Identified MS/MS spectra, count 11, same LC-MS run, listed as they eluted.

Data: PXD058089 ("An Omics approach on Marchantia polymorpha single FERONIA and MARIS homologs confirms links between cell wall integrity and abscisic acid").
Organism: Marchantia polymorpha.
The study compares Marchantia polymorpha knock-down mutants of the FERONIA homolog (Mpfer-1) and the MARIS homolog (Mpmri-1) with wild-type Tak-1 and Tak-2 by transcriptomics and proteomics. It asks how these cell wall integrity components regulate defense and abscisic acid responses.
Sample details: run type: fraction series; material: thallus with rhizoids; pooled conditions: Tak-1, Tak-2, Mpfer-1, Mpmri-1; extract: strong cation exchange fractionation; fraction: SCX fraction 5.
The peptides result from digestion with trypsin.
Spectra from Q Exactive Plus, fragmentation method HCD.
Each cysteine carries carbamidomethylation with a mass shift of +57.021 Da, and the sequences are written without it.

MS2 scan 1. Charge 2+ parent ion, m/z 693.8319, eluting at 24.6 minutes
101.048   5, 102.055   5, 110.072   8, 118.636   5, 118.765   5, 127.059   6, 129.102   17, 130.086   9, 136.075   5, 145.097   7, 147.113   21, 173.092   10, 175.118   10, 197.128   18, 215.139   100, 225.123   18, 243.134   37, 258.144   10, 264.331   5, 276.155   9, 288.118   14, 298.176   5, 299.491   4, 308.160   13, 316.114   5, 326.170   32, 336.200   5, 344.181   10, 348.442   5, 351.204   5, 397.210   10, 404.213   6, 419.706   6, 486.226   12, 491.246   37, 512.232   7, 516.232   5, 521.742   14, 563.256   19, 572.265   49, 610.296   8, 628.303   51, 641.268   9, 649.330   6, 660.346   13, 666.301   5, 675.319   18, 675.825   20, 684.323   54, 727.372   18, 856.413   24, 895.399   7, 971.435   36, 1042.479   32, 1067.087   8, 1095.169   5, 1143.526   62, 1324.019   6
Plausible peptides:
- ELTADEVHSQEK via the M+1 peak (0.99)
Share of listed intensity explained: 79%
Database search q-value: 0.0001
Organism: Marchantia polymorpha
Interpreted peaks:
  147.113 y1+
  276.155 y2+
  404.213 y3+
  491.246 y4+
  628.303 y5+
  727.372 y6+
  856.413 y7+
  971.435 y8+
  486.226 y8++
  1042.479 y9+
  521.742 y9++
  1143.526 y10+
  572.265 y10++
  243.134 b2+
  344.181 b3+
  129.102 y1-H2O+
  130.086 y1-NH3+
  258.144 y2-H2O+
  610.296 y5-H2O+
  419.706 y7-H2O++
  563.256 y10-H2O++
  225.123 b2-H2O+
  326.170 b3-H2O+
  397.210 b4-H2O+
  512.232 b5-H2O+
  102.055 a1+
  215.139 a2+
  684.323 precursor-H2O++
  145.097 TA-CO internal
  173.092 TA internal
  288.118 TAD internal
  316.114 ADE internal
  110.072 H immonium

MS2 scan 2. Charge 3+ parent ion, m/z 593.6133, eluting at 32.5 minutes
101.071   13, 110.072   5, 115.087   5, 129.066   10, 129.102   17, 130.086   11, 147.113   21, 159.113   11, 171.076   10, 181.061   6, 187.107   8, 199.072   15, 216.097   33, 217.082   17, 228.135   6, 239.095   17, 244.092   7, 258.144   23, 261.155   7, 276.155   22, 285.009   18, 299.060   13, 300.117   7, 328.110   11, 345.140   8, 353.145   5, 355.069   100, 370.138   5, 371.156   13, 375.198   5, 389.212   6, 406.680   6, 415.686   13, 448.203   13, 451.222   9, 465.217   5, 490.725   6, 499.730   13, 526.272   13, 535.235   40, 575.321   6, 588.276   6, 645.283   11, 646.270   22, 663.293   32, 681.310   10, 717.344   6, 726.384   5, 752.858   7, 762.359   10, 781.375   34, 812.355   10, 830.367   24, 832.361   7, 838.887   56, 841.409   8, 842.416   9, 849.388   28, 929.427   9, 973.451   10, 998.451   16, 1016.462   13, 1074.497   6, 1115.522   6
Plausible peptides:
- TN(deam)GGVRDEVSVQSGDEK via the M+1 peak (0.90)
Share of listed intensity explained: 62%
Organism: Marchantia polymorpha
Interpreted peaks:
  147.113 y1+
  276.155 y2+
  448.203 y4+
  535.235 y5+
  663.293 y6+
  762.359 y7+
  849.388 y8+
  752.858 y14++
  781.375 y15++
  838.887 y16++
  217.082 b2+
  830.367 b8+
  415.686 b8++
  929.427 b9+
  465.217 b9++
  1016.462 b10+
  1115.522 b11+
  129.102 y1-H2O+
  130.086 y1-NH3+
  258.144 y2-H2O+
  645.283 y6-H2O+
  646.270 y6-NH3+
  832.361 y8-NH3+
  199.072 b2-H2O+
  812.355 b8-H2O+
  406.680 b8-H2O++
  998.451 b10-H2O+
  499.730 b10-H2O++
  159.113 VS-CO internal
  187.107 VS internal
  216.097 QS internal
  228.135 VQ internal
  101.071 Q immonium

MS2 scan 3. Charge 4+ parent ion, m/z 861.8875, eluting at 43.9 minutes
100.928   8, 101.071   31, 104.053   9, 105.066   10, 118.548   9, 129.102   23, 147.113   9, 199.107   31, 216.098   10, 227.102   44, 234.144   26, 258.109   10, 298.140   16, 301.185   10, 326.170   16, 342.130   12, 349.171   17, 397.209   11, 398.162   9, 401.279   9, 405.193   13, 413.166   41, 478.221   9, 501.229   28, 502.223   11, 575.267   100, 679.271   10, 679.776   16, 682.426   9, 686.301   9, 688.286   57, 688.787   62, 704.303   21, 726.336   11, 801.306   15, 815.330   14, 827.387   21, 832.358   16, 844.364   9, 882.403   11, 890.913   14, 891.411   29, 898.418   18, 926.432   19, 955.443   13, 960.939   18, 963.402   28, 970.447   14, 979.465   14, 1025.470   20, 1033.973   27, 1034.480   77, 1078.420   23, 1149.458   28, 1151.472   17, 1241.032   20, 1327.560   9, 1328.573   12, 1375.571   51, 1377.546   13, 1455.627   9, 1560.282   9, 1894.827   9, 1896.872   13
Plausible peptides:
- KNEEPQTAGENEKPVEASQPEADMQEPEDSK via the M+3 peak (0.95)
Share of listed intensity explained: 82%
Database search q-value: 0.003
Organism: Marchantia polymorpha
Interpreted peaks:
  147.113 y1+
  234.144 y2+
  349.171 y3+
  478.221 y4+
  575.267 y5+
  704.303 y6+
  832.358 y7+
  963.402 y8+
  1078.420 y9+
  1149.458 y10+
  1375.571 y12+
  688.286 y12++
  501.229 b4+
  726.336 b6+
  827.387 b7+
  898.418 b8+
  955.443 b9+
  1327.560 b12+
  890.913 b16++
  926.432 b17++
  1033.973 b19++
  129.102 y1-H2O+
  686.301 y6-H2O+
  815.330 y7-NH3+
  679.271 y12-H2O++
  679.776 y12-NH3++
  405.193 b7-H2O++
  882.403 b16-NH3++
  960.939 b18-H2O++
  1025.470 b19-NH3++
  199.107 EP-CO internal
  216.098 SQ internal
  227.102 EP internal
  258.109 QE internal
  298.140 PEA internal
  326.170 PVE internal
  413.166 PEAD internal
  101.071 Q immonium
  104.053 M immonium
  688.787 y12++ 13C
  891.411 b16++ 13C
  1034.480 b19++ 13C
  1328.573 b12+ 13C

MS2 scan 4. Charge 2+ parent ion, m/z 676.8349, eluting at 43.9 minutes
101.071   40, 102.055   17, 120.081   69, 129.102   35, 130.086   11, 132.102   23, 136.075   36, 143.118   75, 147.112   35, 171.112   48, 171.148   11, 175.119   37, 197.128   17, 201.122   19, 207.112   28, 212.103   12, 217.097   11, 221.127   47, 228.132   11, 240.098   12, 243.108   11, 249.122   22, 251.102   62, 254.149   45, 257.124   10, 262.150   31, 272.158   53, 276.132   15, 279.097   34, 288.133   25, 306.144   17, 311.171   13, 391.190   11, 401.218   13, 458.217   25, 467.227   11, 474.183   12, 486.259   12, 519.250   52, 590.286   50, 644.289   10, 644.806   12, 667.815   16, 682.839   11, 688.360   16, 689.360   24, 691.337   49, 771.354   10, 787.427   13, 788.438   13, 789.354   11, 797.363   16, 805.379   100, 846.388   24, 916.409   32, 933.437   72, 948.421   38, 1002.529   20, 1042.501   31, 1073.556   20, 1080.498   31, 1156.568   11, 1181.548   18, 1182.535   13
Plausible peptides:
- GITFQNTAGAESR via the M+1 peak (0.99)
Share of listed intensity explained: 57%
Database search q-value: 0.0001
Interpreted peaks:
  175.119 y1+
  262.150 y2+
  391.190 y3+
  519.250 y5+
  590.286 y6+
  691.337 y7+
  805.379 y8+
  933.437 y9+
  467.227 y9++
  1080.498 y10+
  1181.548 y11+
  171.112 b2+
  272.158 b3+
  916.409 y9-NH3+
  458.217 y9-H2O++
  254.149 b3-H2O+
  401.218 b4-H2O+
  143.118 a2+
  667.815 precursor-NH3++
  221.127 TF-CO internal
  243.108 QN internal
  249.122 TF internal
  276.132 FQ internal
  101.071 Q immonium
  102.055 E immonium
  120.081 F immonium

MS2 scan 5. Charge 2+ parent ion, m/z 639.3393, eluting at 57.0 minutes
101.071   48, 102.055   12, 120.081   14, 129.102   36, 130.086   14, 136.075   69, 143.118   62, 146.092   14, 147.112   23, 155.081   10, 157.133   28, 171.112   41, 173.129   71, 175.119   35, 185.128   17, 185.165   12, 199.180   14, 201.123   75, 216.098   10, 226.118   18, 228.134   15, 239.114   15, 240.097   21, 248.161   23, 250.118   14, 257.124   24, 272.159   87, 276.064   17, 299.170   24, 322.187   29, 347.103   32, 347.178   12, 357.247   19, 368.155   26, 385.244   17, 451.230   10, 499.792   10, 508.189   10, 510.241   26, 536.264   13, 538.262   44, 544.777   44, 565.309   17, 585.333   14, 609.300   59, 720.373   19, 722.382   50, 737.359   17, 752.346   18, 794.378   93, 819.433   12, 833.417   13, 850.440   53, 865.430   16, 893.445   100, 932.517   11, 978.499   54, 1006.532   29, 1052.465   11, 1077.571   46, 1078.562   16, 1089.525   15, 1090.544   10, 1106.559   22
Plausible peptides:
- AVQQQLASEFR via the M+1 peak (0.99)
Share of listed intensity explained: 39%
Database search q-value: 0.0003
Organism: Marchantia polymorpha
Interpreted peaks:
  175.119 y1+
  322.187 y2+
  451.230 y3+
  538.262 y4+
  609.300 y5+
  722.382 y6+
  850.440 y7+
  978.499 y8+
  1106.559 y9+
  171.112 b2+
  299.170 b3+
  833.417 y7-NH3+
  1089.525 y9-NH3+
  544.777 y9-H2O++
  143.118 a2+
  272.159 LAS internal
  101.071 Q immonium
  102.055 E immonium
  120.081 F immonium

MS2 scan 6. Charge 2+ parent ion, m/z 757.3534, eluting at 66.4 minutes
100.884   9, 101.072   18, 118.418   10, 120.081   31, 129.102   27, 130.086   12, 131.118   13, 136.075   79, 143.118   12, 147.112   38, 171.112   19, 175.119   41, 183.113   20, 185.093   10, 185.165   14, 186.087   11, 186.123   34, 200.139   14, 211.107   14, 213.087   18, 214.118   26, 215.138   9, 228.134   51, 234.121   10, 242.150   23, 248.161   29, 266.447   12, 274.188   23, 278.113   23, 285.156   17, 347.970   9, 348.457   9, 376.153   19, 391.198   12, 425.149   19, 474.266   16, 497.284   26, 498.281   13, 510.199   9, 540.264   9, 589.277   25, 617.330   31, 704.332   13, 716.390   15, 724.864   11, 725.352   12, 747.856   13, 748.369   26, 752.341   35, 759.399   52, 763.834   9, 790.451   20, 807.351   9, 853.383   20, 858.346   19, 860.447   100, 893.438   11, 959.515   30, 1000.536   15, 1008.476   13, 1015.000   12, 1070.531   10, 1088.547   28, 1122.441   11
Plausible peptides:
- GGYM(ox)EVTGLDAEVR via the M+1 peak (0.99)
Share of listed intensity explained: 30%
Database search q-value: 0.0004
Organism: Marchantia polymorpha
Interpreted peaks:
  175.119 y1+
  274.188 y2+
  474.266 y4+
  759.399 y7+
  860.447 y8+
  959.515 y9+
  278.113 b3+
  425.149 b4+
  376.153 M(ox)EV internal
  136.075 Y immonium

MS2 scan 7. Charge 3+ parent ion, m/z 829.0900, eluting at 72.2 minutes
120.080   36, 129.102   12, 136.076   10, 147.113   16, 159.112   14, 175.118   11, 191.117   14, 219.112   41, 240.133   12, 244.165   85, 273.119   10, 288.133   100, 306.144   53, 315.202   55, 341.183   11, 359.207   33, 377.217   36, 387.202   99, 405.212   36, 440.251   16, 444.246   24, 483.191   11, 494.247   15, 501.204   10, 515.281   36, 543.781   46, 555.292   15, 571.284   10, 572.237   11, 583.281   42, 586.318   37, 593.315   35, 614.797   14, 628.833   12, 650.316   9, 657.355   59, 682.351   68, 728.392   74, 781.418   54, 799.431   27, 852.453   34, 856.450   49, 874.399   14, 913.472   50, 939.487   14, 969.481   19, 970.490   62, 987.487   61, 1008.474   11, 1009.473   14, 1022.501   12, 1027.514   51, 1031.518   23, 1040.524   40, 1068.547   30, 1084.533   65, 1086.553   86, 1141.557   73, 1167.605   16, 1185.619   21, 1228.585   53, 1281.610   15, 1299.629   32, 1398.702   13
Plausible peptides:
- FASVPSGGGGGIVVASGGGGGGAAAAAEAPK via the M+1 peak (0.99)
Share of listed intensity explained: 79%
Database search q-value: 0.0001
Organism: Marchantia polymorpha
Interpreted peaks:
  147.113 y1+
  244.165 y2+
  315.202 y3+
  444.246 y4+
  515.281 y5+
  586.318 y6+
  657.355 y7+
  728.392 y8+
  799.431 y9+
  856.450 y10+
  913.472 y11+
  970.490 y12+
  1027.514 y13+
  1084.533 y14+
  1141.557 y15+
  571.284 y15++
  1228.585 y16+
  614.797 y16++
  1299.629 y17+
  650.316 y17++
  1398.702 y18+
  1040.524 y27++
  219.112 b2+
  306.144 b3+
  405.212 b4+
  874.399 b11+
  987.487 b12+
  1086.553 b13+
  1185.619 b14+
  129.102 y1-H2O+
  781.418 y9-H2O+
  1281.610 y17-H2O+
  1031.518 y27-H2O++
  288.133 b3-H2O+
  387.202 b4-H2O+
  969.481 b12-H2O+
  1068.547 b13-H2O+
  1167.605 b14-H2O+
  191.117 a2+
  377.217 a4+
  273.119 ASGG internal
  341.183 VPSG internal
  120.080 F immonium

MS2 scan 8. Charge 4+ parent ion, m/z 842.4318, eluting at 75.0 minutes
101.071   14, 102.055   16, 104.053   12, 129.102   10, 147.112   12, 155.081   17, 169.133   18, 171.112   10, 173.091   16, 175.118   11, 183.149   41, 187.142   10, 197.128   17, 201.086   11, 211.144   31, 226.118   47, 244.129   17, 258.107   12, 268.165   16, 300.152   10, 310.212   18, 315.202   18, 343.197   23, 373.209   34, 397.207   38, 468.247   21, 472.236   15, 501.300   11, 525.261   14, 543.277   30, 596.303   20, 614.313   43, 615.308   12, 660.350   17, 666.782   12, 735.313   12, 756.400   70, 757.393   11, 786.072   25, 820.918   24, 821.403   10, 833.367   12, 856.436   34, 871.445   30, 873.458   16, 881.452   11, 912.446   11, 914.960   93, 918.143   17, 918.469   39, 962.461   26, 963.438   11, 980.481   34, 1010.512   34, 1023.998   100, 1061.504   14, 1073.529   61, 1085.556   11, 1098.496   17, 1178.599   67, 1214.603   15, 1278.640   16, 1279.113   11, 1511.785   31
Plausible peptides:
- ATAVEAAPVAEPIVSMSTEPTVETKPEEKPEK via the M+1 peak (0.99)
Share of listed intensity explained: 78%
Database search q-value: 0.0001
Organism: Marchantia polymorpha
Interpreted peaks:
  147.112 y1+
  373.209 y3+
  501.300 y4+
  856.436 y7+
  1511.785 y13+
  756.400 y13++
  820.918 y14++
  871.445 y15++
  914.960 y16++
  980.481 y17++
  1023.998 y18++
  1073.529 y19++
  1178.599 y21++
  786.072 y21+++
  1278.640 y23++
  918.143 y25+++
  173.091 b2+
  244.129 b3+
  343.197 b4+
  472.236 b5+
  543.277 b6+
  614.313 b7+
  1010.512 b11+
  129.102 y1-H2O+
  155.081 b2-H2O+
  226.118 b3-H2O+
  525.261 b6-H2O+
  596.303 b7-H2O+
  315.202 a4+
  169.133 PV-CO internal
  171.112 AV internal
  183.149 PI-CO internal
  197.128 PV internal
  201.086 EA internal
  211.144 PI internal
  268.165 APV internal
  300.152 AVE internal
  310.212 PIV internal
  397.207 PVAE internal
  102.055 E immonium
  104.053 M immonium

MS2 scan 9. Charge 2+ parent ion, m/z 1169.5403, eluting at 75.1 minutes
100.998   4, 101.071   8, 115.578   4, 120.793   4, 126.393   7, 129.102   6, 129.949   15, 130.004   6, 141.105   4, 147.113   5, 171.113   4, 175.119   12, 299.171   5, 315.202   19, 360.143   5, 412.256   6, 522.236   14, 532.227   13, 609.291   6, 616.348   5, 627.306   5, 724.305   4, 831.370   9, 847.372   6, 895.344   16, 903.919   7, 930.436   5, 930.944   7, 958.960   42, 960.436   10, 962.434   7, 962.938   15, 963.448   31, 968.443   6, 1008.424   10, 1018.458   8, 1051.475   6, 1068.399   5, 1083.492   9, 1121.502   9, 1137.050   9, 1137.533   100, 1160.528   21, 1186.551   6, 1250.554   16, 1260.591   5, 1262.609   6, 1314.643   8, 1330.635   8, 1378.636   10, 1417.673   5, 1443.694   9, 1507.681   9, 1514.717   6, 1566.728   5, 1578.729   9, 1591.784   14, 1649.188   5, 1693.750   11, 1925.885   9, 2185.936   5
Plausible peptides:
- ATTEEIDAEKELIEEDAM(ox)ER (0.90)
Share of listed intensity explained: 51%
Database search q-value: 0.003
Interpreted peaks:
  175.119 y1+
  522.236 y4+
  895.344 y7+
  1008.424 y8+
  1121.502 y9+
  1250.554 y10+
  1378.636 y11+
  1507.681 y12+
  1578.729 y13+
  1693.750 y14+
  847.372 y14++
  903.919 y15++
  968.443 y16++
  1083.492 y18++
  532.227 b5+
  831.370 b8+
  609.291 b11++
  1330.635 b12+
  1443.694 b13+
  1186.551 y10-CH4SO+
  1314.643 y11-CH4SO+
  627.306 b6-H2O+
  1137.533 precursor-CH4SO++
  1160.528 precursor-H2O++

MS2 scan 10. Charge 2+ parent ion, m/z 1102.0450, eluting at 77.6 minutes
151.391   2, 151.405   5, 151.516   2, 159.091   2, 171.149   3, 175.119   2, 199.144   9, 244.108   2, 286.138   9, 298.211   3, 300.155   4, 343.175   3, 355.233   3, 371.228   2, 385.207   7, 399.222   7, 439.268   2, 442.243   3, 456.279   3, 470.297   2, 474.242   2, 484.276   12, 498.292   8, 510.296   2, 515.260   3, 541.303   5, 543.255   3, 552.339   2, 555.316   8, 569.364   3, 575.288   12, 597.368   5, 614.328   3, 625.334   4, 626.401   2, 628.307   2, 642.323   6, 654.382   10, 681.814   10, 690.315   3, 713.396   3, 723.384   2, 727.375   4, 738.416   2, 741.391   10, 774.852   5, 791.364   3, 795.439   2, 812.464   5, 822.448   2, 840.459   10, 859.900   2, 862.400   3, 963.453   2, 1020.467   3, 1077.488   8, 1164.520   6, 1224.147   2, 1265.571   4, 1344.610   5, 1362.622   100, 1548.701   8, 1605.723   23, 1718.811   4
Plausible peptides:
- VVVGEIGWPTSGGTATDTNNAR via the M+1 peak (0.99)
Share of listed intensity explained: 76%
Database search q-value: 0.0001
Interpreted peaks:
  175.119 y1+
  474.242 y4+
  575.288 y5+
  690.315 y6+
  791.364 y7+
  862.400 y8+
  963.453 y9+
  1020.467 y10+
  1077.488 y11+
  1164.520 y12+
  1265.571 y13+
  1362.622 y14+
  681.814 y14++
  1548.701 y15+
  774.852 y15++
  1605.723 y16+
  1718.811 y17+
  859.900 y17++
  199.144 b2+
  298.211 b3+
  355.233 b4+
  484.276 b5+
  654.382 b7+
  840.459 b8+
  343.175 y3-NH3+
  1344.610 y14-H2O+
  822.448 b8-H2O+
  171.149 a2+
  456.279 a5+
  812.464 a8+
  244.108 GW internal
  286.138 VGE internal
  300.155 GEI internal
  385.207 VVGE internal
  399.222 VGEI internal
  159.091 W immonium

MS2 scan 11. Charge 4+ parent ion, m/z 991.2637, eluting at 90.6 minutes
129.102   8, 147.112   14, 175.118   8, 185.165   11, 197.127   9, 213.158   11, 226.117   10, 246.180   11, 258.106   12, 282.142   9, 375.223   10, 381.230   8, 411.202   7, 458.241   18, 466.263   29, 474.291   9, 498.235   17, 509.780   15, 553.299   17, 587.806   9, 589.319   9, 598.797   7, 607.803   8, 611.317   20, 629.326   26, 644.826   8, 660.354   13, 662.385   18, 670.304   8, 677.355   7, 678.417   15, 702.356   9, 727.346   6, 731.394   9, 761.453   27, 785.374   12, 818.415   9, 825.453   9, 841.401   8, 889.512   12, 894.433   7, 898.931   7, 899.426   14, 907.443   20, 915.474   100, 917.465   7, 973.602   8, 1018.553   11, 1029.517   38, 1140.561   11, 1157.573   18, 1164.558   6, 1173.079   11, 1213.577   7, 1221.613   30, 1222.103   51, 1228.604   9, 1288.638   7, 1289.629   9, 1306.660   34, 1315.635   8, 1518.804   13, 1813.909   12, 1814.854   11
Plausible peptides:
- LVPPSLAPVVQESSNPPSFSIPVSTNSAQNPSAADVEVK via the M+2 peak (0.98)
Share of listed intensity explained: 59%
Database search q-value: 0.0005
Interpreted peaks:
  147.112 y1+
  246.180 y2+
  375.223 y3+
  474.291 y4+
  589.319 y5+
  660.354 y6+
  731.394 y7+
  818.415 y8+
  915.474 y9+
  458.241 y9++
  1029.517 y10+
  1157.573 y11+
  1228.604 y12+
  1315.635 y13+
  1813.909 y18+
  907.443 y18++
  1173.079 y23++
  1221.613 y24++
  213.158 b2+
  678.417 b7+
  973.602 b10+
  1518.804 b15+
  129.102 y1-H2O+
  1140.561 y11-NH3+
  898.931 y18-NH3++
  1164.558 y23-NH3++
  185.165 a2+
  197.127 VP internal
  258.106 QE internal
  282.142 PPS internal
  466.263 PPSLA internal
  553.299 PVVQE internal
  629.326 PPSFSI internal
  899.426 y18-NH3++ 13C